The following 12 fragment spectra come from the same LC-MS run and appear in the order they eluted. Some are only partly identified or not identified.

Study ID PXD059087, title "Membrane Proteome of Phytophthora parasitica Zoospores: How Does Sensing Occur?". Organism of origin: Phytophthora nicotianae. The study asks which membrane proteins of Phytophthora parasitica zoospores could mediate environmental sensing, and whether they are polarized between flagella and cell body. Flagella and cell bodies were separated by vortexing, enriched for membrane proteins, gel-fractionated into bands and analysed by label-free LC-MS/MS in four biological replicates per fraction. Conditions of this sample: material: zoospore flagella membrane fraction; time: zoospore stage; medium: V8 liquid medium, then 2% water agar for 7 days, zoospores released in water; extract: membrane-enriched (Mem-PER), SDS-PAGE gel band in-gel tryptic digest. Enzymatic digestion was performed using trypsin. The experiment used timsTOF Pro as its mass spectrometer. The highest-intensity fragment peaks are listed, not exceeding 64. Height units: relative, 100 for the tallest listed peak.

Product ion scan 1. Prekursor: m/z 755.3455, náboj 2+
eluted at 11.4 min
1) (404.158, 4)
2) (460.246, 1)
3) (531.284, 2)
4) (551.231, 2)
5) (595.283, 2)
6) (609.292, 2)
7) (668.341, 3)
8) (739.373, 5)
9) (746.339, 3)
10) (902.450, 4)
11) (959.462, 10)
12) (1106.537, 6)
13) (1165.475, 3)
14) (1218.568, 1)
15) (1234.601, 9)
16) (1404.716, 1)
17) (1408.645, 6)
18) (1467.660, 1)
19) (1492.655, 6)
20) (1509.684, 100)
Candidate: TC[Propionamide]QFGYAHADTPK (confidence 90%)
Ions assigned: [(460.246, "y4"), (531.284, "y5"), (668.341, "y6"), (739.373, "y7"), (902.450, "y8"), (959.462, "y9"), (1106.537, "y10"), (1234.601, "y11"), (1408.645, "y12"), (404.158, "b3"), (551.231, "b4"), (1165.475, "b10"), (609.292, "y11-NH3++"), (746.339, "precursor-H2O++"), (1509.684, "precursor")]

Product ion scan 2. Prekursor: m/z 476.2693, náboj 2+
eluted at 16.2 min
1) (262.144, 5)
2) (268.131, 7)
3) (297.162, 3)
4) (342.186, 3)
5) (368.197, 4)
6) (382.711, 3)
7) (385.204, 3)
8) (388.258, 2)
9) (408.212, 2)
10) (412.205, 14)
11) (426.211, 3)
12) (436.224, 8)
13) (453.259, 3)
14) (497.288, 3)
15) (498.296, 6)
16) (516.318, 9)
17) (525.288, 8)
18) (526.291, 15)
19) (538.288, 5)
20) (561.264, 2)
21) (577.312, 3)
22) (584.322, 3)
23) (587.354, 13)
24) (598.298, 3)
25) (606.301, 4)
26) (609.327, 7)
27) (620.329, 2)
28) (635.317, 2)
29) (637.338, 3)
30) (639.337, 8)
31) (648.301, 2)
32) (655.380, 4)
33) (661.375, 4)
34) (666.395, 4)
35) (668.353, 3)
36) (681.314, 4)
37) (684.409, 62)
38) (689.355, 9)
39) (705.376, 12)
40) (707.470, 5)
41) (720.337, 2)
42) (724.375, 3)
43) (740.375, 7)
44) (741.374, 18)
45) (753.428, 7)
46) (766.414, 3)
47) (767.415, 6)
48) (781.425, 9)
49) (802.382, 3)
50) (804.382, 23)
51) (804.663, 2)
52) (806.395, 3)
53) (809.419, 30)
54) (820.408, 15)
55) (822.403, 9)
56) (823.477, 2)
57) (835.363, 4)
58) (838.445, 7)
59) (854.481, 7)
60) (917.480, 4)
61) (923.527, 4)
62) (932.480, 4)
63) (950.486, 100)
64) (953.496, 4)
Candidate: GLN[Ammonia-loss]PAQAIGK (confidence 75%)
Ions assigned: [(388.258, "y4"), (516.318, "y5"), (587.354, "y6"), (684.409, "y7"), (781.425, "y8"), (268.131, "b3"), (436.224, "b5"), (635.317, "b7"), (368.197, "PAQA internal")]

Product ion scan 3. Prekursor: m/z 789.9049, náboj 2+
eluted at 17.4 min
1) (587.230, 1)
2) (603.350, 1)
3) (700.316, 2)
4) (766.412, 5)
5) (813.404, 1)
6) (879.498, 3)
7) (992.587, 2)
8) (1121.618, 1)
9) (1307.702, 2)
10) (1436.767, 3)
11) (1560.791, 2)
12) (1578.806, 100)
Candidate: AAEDAELIYKAGE[Methyl]GK (confidence 25%); alternatively AAEDAELIYK[Methyl]AGEGK (confidence 15%)
Localization is not certain.
Ions assigned, taking the likeliest candidate: [(603.350, "y6"), (766.412, "y7"), (879.498, "y8"), (992.587, "y9"), (1121.618, "y10"), (1307.702, "y12"), (587.230, "b6"), (700.316, "b7"), (813.404, "b8"), (1578.806, "precursor")]

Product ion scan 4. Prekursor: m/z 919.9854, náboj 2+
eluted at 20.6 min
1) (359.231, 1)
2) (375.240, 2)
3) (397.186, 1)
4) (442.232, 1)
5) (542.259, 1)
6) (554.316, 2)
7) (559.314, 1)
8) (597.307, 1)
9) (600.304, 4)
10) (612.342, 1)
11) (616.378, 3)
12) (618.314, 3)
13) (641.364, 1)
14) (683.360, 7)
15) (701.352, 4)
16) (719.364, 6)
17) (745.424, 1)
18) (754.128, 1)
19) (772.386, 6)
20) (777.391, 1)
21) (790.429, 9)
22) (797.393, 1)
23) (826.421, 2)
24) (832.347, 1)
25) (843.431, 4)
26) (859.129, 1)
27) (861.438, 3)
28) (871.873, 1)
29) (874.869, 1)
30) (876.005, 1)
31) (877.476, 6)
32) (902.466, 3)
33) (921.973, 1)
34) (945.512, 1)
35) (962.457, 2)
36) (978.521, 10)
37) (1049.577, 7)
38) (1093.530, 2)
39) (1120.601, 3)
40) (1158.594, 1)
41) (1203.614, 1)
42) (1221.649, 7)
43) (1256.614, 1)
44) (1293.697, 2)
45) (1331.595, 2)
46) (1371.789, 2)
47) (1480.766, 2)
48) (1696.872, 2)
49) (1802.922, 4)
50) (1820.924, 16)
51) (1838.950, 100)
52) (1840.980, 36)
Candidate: TGSLTSATAATSSSGAITVR (confidence 90%)
Ions assigned: [(375.240, "y3"), (616.378, "y6"), (790.429, "y8"), (877.476, "y9"), (978.521, "y10"), (1049.577, "y11"), (1120.601, "y12"), (1221.649, "y13"), (1480.766, "y16"), (618.314, "b7"), (719.364, "b8"), (861.438, "b10"), (1203.614, "y13-H2O"), (442.232, "b5-H2O"), (600.304, "b7-H2O"), (701.352, "b8-H2O"), (772.386, "b9-H2O"), (843.431, "b10-H2O"), (1838.950, "precursor")]

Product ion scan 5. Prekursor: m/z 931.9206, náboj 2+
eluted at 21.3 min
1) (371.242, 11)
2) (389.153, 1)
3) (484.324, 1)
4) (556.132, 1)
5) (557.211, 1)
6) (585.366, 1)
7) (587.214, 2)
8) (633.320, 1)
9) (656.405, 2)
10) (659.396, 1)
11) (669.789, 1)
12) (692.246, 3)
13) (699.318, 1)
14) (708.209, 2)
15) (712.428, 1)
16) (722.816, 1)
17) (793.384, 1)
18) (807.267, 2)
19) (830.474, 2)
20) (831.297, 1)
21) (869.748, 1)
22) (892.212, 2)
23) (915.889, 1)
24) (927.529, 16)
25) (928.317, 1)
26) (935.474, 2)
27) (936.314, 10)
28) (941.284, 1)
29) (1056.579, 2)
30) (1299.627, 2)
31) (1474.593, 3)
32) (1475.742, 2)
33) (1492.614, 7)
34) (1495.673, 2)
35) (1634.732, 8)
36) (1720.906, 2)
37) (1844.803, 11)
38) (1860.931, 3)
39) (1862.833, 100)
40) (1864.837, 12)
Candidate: LDC[Carbamidomethyl]C[Propionamide]EDEPSSATIPVR (confidence 75%)
Ions assigned: [(371.242, "y3"), (484.324, "y4"), (585.366, "y5"), (656.405, "y6"), (830.474, "y8"), (927.529, "y9"), (1056.579, "y10"), (1634.732, "y14"), (389.153, "b3"), (692.246, "b5"), (807.267, "b6"), (936.314, "b7"), (1492.614, "b13"), (1474.593, "b13-H2O"), (1862.833, "precursor")]

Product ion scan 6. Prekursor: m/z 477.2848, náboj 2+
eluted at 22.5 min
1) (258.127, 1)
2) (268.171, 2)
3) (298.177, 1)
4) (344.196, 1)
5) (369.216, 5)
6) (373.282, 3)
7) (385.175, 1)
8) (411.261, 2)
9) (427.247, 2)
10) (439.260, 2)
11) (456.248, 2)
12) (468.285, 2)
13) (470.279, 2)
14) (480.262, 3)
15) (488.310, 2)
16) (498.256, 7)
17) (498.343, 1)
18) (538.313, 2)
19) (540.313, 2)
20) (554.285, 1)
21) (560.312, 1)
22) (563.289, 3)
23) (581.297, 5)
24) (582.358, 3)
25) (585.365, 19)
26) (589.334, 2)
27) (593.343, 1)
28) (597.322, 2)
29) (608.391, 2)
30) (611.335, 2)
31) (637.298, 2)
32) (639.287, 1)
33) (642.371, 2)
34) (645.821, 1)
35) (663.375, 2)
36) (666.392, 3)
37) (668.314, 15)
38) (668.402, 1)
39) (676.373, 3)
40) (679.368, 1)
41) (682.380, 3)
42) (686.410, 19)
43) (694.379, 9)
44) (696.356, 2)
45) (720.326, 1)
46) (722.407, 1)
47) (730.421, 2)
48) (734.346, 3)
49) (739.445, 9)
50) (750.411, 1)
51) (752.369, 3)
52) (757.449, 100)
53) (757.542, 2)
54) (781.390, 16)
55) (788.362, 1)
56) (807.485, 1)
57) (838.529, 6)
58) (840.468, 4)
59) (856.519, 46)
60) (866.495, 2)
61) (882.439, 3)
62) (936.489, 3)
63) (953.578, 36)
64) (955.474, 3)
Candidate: PVATPDILK (confidence 99%)
Ions assigned: [(373.282, "y3"), (488.310, "y4"), (585.365, "y5"), (686.410, "y6"), (757.449, "y7"), (856.519, "y8"), (369.216, "b4"), (581.297, "b6"), (694.379, "b7"), (668.402, "y6-H2O"), (739.445, "y7-H2O"), (563.289, "b6-H2O"), (676.373, "b7-H2O"), (468.285, "precursor-H2O++"), (385.175, "ATPD internal"), (439.260, "PDIL internal")]

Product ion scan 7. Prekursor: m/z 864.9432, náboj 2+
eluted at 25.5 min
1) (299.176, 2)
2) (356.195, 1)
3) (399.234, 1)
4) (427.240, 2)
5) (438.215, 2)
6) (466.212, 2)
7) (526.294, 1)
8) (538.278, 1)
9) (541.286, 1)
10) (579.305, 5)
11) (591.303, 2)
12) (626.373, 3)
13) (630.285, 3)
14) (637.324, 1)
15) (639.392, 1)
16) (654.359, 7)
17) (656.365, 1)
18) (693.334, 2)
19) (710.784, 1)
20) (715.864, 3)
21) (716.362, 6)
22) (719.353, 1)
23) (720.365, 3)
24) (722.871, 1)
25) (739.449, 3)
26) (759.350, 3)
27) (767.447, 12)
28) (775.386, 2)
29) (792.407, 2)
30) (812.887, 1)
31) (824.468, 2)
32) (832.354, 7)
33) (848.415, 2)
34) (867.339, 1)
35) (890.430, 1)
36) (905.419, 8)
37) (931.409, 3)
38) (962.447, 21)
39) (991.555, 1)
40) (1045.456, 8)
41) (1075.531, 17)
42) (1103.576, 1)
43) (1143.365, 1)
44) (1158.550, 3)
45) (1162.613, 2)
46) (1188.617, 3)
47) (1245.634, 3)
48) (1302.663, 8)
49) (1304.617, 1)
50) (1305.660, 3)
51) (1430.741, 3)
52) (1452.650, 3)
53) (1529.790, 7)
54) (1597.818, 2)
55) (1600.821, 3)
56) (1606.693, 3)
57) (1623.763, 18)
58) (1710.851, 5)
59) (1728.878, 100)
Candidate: GAAVQGGILGGEQDDLTK (confidence 99%)
Ions assigned: [(591.303, "y5"), (719.353, "y6"), (848.415, "y7"), (905.419, "y8"), (962.447, "y9"), (1075.531, "y10"), (538.278, "y10++"), (1188.617, "y11"), (1245.634, "y12"), (1302.663, "y13"), (715.864, "y14++"), (1529.790, "y15"), (1600.821, "y16"), (299.176, "b4"), (654.359, "b8"), (767.447, "b9"), (824.468, "b10"), (792.407, "y16-NH3++"), (739.449, "a9"), (1728.878, "precursor"), (356.195, "AVQG internal")]

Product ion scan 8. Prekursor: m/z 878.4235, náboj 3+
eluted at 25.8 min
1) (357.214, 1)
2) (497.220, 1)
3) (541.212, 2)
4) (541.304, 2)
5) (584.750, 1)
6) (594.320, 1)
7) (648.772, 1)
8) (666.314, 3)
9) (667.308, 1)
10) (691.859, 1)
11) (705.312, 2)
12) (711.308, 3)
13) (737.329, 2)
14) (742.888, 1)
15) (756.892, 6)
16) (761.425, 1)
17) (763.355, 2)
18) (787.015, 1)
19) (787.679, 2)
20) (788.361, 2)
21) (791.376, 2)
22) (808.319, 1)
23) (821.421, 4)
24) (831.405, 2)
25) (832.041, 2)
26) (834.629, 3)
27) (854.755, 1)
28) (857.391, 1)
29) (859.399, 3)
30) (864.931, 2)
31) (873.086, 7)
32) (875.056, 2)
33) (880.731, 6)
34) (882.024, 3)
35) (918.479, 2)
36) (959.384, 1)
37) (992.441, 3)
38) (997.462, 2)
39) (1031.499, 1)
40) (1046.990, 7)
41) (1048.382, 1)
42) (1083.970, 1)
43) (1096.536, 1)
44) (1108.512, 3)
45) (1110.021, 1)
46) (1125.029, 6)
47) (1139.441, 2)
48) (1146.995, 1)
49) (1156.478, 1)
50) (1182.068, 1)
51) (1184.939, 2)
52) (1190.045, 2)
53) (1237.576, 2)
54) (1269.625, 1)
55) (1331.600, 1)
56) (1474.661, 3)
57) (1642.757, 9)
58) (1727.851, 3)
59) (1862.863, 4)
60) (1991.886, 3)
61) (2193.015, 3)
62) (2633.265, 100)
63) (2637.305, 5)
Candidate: AAEIGVTQFNRDPLESDENQGNTK (confidence 90%)
Ions assigned: [(992.441, "y9"), (1331.600, "y12"), (666.314, "y12++"), (1991.886, "y17"), (1046.990, "y18++"), (1096.536, "y19++"), (1125.029, "y20++"), (541.304, "b6"), (1031.499, "b10"), (594.320, "b11++"), (756.892, "b14++"), (821.421, "b15++"), (864.931, "b16++"), (1237.576, "y22-NH3++"), (2633.265, "precursor")]

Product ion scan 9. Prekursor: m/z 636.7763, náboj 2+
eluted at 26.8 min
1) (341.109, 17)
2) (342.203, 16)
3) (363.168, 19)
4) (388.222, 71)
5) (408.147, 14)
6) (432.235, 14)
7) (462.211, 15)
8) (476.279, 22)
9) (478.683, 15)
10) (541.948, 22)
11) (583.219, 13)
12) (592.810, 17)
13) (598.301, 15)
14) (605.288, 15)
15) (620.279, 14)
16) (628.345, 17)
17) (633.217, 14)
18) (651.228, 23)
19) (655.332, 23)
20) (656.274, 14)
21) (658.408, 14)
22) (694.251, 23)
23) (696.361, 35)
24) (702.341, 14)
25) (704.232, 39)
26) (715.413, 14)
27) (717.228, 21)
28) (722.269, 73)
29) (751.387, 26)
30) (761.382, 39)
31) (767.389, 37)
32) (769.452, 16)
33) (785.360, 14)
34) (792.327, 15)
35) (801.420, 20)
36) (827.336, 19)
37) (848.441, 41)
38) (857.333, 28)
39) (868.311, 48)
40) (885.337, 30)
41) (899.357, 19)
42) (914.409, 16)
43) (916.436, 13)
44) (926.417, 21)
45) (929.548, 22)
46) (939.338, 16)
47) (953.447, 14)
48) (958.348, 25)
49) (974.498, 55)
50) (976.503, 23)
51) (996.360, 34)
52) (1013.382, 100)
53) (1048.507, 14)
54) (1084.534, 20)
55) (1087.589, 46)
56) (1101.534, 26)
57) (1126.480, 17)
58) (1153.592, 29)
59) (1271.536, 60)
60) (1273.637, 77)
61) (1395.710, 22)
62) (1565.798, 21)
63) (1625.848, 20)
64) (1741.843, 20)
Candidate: NDEYEAYAGLQ (confidence 99%)
Ions assigned: [(388.222, "y4"), (651.228, "b5"), (722.269, "b6"), (885.337, "b7"), (1013.382, "b9"), (1126.480, "b10"), (605.288, "y6-NH3"), (341.109, "b3-H2O"), (633.217, "b5-H2O"), (868.311, "b7-NH3"), (939.338, "b8-NH3"), (996.360, "b9-NH3"), (857.333, "a7"), (363.168, "AYAG internal")]

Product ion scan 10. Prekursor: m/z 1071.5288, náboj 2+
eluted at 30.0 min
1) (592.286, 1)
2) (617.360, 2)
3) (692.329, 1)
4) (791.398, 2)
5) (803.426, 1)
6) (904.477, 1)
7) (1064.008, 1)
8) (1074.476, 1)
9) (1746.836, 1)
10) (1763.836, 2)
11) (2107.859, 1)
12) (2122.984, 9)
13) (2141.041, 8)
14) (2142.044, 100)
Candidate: YAQ[Deamidated]LNTVSSSWTDATLQQK (confidence 45%); alternatively YAQLN[Deamidated]TVSSSWTDATLQQK (confidence 40%)
Localization is not certain.
Ions assigned, taking the likeliest candidate: [(617.360, "y5"), (803.426, "y7"), (904.477, "y8"), (692.329, "b6"), (791.398, "b7"), (2142.044, "precursor")]

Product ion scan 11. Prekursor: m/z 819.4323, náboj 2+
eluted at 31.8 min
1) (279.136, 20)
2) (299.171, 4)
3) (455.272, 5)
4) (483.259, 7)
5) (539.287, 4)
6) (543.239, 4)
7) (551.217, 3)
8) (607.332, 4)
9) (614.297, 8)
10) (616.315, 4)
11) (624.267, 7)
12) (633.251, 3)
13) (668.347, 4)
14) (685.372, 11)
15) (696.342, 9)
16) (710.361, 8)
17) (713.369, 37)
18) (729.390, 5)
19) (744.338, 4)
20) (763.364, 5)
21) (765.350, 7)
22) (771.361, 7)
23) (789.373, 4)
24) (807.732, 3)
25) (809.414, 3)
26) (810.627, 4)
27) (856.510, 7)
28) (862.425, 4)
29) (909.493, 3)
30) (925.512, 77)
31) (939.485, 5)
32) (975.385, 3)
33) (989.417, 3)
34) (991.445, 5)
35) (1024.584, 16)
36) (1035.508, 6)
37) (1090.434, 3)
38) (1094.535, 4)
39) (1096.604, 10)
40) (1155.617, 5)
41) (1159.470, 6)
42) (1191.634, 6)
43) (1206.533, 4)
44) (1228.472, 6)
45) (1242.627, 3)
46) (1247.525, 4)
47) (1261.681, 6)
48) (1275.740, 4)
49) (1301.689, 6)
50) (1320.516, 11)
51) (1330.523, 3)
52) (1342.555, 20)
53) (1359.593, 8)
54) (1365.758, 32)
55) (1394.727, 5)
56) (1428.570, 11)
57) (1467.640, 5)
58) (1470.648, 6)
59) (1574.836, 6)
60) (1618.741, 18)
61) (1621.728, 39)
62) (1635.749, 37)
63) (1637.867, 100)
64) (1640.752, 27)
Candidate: TGNPIMVPVGPETLGR (confidence 65%)
Ions assigned: [(729.390, "y7"), (925.512, "y9"), (1024.584, "y10"), (1155.617, "y11"), (1365.758, "y13"), (483.259, "b5"), (614.297, "b6"), (713.369, "b7"), (909.493, "b9"), (696.342, "b7-NH3"), (685.372, "a7"), (1637.867, "precursor")]

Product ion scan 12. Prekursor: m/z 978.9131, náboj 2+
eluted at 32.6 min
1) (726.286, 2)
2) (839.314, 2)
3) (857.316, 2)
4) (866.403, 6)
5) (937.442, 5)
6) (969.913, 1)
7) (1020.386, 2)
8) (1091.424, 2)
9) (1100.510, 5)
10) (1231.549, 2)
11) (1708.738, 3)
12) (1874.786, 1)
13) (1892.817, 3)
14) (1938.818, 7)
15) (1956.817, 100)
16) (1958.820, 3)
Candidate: M[Oxidation]TGEGSFMYAN[Deamidated]GDIFSGR (confidence 75%)
Ions assigned: [(866.403, "y8"), (937.442, "y9"), (1100.510, "y10"), (1231.549, "y11"), (1708.738, "y16"), (726.286, "b7"), (857.316, "b8"), (1020.386, "b9"), (1091.424, "b10"), (839.314, "b8-H2O"), (969.913, "precursor-H2O++"), (1956.817, "precursor")]